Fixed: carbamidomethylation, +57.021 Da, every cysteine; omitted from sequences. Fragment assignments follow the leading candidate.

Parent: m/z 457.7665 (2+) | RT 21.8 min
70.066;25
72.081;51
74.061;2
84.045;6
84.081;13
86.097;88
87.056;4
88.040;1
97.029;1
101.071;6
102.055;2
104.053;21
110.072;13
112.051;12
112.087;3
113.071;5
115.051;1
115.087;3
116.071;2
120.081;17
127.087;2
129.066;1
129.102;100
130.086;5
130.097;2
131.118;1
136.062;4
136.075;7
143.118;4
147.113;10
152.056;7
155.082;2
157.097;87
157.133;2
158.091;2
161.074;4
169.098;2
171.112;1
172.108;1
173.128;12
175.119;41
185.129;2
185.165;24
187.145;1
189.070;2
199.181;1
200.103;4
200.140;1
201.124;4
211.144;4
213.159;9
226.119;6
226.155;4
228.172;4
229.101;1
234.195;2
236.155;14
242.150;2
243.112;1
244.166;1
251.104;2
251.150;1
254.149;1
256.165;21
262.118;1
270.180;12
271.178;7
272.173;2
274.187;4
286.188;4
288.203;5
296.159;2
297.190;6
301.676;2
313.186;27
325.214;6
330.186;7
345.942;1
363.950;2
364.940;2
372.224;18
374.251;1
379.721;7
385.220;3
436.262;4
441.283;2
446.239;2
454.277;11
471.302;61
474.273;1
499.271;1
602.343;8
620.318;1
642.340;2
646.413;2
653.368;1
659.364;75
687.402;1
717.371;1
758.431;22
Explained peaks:
175.12 → y1 +R
374.25 → y3 +AK
471.30 → y4 +P
236.16 → y4++
602.34 → y5 +M
301.68 → y5++
659.36 → y6 +G
330.19 → y6++
758.43 → y7 +V
379.72 → y7++
157.10 → b1 +(carb)-L
256.17 → b2 +V
313.19 → b3 +G
158.09 → y1-NH3
286.19 → y2-NH3
454.28 → y4-NH3
642.34 → y6-NH3
129.10 → a1
228.17 → a2
161.07 → GM-CO internal
169.10 → PA internal
189.07 → GM internal
200.14 → AK internal
229.10 → MP internal
297.19 → PAK internal
70.07 → imm(P)
72.08 → imm(V)
84.08 → imm(K-NH3)
86.10 → imm(L/I)
104.05 → imm(M)
112.09 → imm(R-NH3)
First choice: (carb)-LVGMPAKR [confident, 99%]
Formula: C39H71N13O10S
Calculated mass: 913.5168 Da
Explained intensity: 71%
Cleavages seen: 6 of 7
From protein: Stress-70 protein, mitochondrial (HSPA9, P38646)
Taxon: Homo sapiens
Precursor neutral mass: 913.518 Da

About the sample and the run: organism=Homo sapiens. Experimental condition: material: lung tissue; clinical group: lung squamous cell carcinoma tumor; method: label-free LC-MS/MS, Q Exactive, basic reversed-phase fractionation; fraction: bRPLC fraction 05. Digested with trypsin. Ion dissociation was performed by HCD.